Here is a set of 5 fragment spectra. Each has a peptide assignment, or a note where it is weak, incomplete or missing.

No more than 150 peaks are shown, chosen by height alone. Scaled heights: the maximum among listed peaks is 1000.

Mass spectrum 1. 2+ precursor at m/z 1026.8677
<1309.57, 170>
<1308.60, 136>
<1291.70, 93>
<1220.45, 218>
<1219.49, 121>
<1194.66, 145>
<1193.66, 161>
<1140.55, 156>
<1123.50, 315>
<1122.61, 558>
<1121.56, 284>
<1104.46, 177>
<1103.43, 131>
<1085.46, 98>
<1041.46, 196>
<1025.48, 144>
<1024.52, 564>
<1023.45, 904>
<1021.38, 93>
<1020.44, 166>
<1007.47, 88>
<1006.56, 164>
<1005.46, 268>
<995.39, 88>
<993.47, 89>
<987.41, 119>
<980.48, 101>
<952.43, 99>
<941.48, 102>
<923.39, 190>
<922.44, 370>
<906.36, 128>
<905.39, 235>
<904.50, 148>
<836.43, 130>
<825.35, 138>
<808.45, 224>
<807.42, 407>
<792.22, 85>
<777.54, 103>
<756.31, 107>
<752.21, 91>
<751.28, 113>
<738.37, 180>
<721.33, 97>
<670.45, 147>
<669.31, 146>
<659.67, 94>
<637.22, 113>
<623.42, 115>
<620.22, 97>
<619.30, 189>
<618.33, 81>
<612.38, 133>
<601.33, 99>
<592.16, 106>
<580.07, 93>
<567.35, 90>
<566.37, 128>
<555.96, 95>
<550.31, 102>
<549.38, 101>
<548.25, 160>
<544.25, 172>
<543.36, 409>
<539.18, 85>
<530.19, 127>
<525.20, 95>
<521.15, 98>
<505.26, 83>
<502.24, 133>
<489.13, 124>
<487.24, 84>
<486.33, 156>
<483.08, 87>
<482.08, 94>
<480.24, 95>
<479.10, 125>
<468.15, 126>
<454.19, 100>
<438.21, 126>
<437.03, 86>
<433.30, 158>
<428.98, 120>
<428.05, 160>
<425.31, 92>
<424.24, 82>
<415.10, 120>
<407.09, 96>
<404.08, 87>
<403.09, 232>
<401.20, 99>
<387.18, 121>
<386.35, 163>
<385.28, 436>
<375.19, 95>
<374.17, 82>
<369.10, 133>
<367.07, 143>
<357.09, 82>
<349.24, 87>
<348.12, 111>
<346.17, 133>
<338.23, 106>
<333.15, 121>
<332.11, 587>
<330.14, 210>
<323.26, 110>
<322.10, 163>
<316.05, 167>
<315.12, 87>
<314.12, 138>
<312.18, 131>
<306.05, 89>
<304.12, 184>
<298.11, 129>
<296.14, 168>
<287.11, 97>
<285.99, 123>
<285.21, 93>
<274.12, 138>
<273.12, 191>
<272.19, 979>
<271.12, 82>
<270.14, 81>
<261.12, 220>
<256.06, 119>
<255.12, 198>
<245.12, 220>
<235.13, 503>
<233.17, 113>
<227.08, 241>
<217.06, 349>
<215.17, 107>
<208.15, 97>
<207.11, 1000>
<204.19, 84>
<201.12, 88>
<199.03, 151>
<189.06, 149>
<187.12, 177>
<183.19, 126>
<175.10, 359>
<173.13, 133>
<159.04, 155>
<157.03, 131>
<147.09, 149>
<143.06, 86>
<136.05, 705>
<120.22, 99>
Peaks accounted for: y1 = 175.10 | y2 = 272.19 | y3 = 385.28 | y4 = 486.33 | y5 = 543.36 | y9 = 1021.38 | b2 = 235.13 | b3 = 322.10 | b6 = 637.22 | y2-NH3 = 255.12 | y6-H3PO4 = 612.38 | y7-H3PO4 = 669.31 | y8-H2O = 836.43 | y11-H3PO4 = 1219.49 | b2-H2O = 217.06 | b3-H2O = 304.12 | b5-H2O = 548.25 | b6-H2O = 619.30 | a2 = 207.11 | y3 M+1 = 386.35 | y5 M+1 = 544.25 | b6-H2O M+1 = 620.22
Peptide call: SFSEDAVT[+79.9663]DS[+79.9663]SGS[+79.9663]GTLPR (0.60); else SFSEDAVT[+79.9663]DSS[+79.9663]GS[+79.9663]GTLPR (0.25); else SFSEDAVT[+79.9663]DS[+79.9663]S[+79.9663]GSGTLPR (0.10); else SFSEDAVTDS[+79.9663]S[+79.9663]GS[+79.9663]GTLPR (0.05)
The fragments leave the site open.
Organism: Mus musculus

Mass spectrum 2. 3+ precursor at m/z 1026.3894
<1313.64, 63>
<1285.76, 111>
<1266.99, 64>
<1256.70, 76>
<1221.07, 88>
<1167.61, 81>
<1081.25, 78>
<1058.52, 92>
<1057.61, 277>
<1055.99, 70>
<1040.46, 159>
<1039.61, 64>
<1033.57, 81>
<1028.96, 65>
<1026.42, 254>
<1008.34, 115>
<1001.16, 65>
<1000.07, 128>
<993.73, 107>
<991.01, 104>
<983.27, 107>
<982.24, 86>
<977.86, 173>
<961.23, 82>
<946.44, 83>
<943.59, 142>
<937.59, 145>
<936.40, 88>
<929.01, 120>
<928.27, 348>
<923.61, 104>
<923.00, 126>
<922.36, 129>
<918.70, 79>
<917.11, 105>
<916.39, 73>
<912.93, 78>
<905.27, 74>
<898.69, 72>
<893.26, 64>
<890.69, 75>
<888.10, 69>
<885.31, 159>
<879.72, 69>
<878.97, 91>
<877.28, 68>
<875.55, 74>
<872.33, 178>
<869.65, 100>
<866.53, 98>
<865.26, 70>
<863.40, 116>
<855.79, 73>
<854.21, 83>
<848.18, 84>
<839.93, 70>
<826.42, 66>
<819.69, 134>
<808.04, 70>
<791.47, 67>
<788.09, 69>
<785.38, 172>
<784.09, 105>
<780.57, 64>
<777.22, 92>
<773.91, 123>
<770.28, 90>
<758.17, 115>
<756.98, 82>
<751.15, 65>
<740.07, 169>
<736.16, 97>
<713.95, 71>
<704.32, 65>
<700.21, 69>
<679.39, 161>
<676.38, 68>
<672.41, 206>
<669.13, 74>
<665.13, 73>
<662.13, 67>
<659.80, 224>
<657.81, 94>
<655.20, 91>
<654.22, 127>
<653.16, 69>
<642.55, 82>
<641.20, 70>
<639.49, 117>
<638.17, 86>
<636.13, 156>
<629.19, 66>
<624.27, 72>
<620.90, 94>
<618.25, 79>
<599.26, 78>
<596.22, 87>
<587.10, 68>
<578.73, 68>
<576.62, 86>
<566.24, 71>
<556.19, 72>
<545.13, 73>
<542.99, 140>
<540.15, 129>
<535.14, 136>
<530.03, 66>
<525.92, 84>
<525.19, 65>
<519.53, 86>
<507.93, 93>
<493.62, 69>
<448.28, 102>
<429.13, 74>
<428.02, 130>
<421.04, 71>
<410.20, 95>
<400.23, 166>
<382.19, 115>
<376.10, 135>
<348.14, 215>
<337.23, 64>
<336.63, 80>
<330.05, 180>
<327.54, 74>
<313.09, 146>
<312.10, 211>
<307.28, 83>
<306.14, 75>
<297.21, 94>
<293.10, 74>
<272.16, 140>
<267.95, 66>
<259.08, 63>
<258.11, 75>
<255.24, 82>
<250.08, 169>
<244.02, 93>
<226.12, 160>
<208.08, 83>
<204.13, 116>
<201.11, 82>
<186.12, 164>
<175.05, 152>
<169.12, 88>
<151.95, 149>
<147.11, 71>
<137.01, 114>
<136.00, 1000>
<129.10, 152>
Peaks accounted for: no assignments
Peptide call: not identified

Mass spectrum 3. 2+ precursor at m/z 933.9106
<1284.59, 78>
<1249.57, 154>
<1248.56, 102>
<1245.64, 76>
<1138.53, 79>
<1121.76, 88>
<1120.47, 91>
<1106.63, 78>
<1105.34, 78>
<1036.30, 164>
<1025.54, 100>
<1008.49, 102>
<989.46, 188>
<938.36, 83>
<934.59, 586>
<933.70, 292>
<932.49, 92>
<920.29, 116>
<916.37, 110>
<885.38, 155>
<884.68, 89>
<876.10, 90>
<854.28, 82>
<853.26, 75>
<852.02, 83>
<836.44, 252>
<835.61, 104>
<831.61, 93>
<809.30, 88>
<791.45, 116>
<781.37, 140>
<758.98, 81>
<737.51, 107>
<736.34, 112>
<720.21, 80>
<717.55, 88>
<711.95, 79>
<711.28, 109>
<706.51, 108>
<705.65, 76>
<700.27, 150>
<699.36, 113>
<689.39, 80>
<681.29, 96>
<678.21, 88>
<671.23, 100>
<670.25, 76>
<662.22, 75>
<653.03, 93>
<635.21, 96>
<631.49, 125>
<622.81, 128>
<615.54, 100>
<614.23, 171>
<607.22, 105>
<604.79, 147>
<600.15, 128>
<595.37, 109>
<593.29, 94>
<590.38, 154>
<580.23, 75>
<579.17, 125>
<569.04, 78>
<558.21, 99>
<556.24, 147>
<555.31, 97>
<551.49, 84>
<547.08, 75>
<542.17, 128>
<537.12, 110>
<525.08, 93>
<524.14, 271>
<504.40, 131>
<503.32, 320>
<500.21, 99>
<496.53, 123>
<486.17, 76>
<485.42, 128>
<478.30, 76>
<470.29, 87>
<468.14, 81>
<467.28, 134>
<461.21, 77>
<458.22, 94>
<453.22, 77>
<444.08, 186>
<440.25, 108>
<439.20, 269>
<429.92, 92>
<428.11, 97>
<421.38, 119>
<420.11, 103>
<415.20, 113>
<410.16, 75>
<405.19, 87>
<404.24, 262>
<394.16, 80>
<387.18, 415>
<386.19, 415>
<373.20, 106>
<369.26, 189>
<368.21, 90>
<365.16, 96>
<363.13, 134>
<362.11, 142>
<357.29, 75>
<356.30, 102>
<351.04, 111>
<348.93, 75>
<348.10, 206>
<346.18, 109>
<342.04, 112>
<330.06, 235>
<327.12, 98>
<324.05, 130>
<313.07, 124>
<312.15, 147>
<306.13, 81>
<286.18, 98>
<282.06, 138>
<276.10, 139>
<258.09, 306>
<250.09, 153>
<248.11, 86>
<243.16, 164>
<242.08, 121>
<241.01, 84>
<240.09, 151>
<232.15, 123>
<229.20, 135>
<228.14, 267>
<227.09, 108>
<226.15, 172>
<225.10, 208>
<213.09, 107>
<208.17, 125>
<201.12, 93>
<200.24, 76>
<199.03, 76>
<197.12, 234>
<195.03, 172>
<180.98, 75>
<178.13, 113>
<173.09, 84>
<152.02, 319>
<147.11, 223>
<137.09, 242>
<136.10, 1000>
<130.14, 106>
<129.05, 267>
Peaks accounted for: y1 = 147.11 | y2 = 276.10 | y3 = 404.24 | y4 = 503.32 | b2 = 243.16 | b4 = 467.28 | b9 = 1036.30 | y3-H2O = 386.19 | y4-NH3 = 486.17 | y11-H3PO4 = 1245.64 | b2-H2O = 225.10 | b3-H2O = 312.15 | b6-H3PO4 = 593.29 | b8-H3PO4 = 809.30 | b9-H3PO4 = 938.36 | b10-H2O = 1105.34 | b11-H3PO4 = 1138.53 | a4 = 439.20 | y3 M+1 = 405.19 | y4 M+1 = 504.40
Peptide call: LESHGS[+79.9663]SEESLQVQEK (0.65); else LESHGSS[+79.9663]EESLQVQEK (0.25); else LESHGSSEES[+79.9663]LQVQEK (0.05)
The fragments leave the site open.
Organism: Mus musculus

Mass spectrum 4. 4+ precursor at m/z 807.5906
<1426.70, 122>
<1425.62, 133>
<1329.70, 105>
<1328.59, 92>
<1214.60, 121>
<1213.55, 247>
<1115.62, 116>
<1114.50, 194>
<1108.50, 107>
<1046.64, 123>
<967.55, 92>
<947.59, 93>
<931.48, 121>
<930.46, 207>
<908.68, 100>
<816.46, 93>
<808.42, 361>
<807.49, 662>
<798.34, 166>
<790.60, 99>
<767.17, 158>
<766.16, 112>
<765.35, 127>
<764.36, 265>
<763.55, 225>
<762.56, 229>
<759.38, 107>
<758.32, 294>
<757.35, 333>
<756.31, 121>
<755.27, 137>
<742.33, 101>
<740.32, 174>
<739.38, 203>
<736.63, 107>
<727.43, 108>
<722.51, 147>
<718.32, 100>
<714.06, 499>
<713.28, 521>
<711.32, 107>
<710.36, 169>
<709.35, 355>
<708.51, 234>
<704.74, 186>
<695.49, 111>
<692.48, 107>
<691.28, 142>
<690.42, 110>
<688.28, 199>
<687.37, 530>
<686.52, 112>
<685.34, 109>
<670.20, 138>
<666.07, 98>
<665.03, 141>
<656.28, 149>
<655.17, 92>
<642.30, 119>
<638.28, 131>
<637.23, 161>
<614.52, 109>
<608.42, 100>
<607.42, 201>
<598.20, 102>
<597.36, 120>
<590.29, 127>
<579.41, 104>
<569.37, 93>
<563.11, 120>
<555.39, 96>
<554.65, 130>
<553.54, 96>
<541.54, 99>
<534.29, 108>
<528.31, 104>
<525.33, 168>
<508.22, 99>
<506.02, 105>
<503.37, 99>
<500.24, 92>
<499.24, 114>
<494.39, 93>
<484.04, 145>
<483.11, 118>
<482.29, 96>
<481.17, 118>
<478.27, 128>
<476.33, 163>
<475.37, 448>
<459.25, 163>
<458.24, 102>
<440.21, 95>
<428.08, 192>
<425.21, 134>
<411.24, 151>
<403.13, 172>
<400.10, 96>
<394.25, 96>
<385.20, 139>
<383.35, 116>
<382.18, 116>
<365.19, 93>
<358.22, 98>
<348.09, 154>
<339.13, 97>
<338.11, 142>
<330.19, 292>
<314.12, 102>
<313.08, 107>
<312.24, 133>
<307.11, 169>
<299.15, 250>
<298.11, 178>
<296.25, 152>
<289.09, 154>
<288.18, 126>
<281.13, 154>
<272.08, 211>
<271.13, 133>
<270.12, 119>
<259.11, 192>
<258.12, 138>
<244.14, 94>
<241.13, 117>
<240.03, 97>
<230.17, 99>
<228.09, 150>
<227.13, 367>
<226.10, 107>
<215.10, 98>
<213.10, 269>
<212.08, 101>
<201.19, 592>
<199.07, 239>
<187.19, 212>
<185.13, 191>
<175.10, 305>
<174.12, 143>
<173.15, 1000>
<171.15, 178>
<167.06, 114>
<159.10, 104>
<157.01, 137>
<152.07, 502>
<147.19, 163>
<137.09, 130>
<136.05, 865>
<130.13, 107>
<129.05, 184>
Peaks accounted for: no assignments
Peptide call: no confident match

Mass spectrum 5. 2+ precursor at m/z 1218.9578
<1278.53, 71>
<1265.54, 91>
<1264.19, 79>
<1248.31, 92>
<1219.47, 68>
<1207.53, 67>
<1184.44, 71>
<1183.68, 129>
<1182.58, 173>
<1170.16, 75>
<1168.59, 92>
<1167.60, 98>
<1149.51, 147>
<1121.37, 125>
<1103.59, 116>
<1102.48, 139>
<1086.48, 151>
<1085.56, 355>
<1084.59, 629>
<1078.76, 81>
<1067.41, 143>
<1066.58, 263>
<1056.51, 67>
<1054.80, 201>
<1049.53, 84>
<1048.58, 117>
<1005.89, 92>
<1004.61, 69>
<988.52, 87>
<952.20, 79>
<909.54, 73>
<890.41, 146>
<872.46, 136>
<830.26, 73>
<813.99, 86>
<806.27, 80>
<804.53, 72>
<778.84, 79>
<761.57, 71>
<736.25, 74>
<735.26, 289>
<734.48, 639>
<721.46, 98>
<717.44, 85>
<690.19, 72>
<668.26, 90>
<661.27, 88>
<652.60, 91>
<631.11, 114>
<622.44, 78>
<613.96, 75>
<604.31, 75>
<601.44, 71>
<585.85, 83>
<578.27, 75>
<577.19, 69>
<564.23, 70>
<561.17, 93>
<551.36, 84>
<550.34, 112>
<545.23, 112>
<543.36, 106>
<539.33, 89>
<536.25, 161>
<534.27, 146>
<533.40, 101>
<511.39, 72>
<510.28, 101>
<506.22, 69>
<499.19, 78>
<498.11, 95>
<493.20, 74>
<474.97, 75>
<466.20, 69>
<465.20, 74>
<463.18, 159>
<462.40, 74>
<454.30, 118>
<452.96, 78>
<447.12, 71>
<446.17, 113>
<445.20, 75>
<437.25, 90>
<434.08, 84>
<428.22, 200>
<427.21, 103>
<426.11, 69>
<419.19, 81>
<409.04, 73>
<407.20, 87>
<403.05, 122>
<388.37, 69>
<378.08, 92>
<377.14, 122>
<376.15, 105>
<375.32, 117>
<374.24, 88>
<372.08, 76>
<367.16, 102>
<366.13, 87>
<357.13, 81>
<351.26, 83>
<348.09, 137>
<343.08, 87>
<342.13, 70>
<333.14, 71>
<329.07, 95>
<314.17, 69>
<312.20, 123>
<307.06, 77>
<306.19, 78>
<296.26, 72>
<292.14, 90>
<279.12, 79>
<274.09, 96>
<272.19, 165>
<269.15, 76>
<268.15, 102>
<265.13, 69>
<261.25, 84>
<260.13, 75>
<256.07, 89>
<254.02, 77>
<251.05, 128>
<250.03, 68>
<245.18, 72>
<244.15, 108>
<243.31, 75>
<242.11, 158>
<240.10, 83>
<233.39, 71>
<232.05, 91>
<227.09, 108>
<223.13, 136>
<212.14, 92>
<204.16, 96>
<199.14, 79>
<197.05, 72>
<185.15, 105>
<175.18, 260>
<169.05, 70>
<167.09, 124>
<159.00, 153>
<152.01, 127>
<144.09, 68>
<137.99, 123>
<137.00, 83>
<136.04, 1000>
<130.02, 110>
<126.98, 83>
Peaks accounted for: y1 = 175.18 | y4 = 463.18 | y5 = 550.34 | y7 = 734.48 | y9 = 988.52 | y11 = 1182.58 | b3 = 260.13 | b5 = 510.28 | y7-NH3 = 717.44 | y9-H3PO4 = 890.41 | y11-H3PO4 = 1084.59 | y12-H3PO4 = 1265.54 | b3-H2O = 242.11 | b9-H2O = 1056.51 | a3 = 232.05 | a6 = 668.26 | imm(Y) = 136.04 | imm(W) = 159.00 | y11 M+1 = 1183.68
Peptide call: GSDYSWSYQT[+79.9663]PPSS[+79.9663]PSSSNSR (0.70); else GSDYSWSYQT[+79.9663]PPS[+79.9663]SPSSSNSR (0.10)
The fragments leave the site open.
Organism: Mus musculus

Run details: Source organism: Mus musculus. Analysis was carried out on Orbitrap Fusion Lumos. MS2 resolution: low (0.5 m/z tolerance).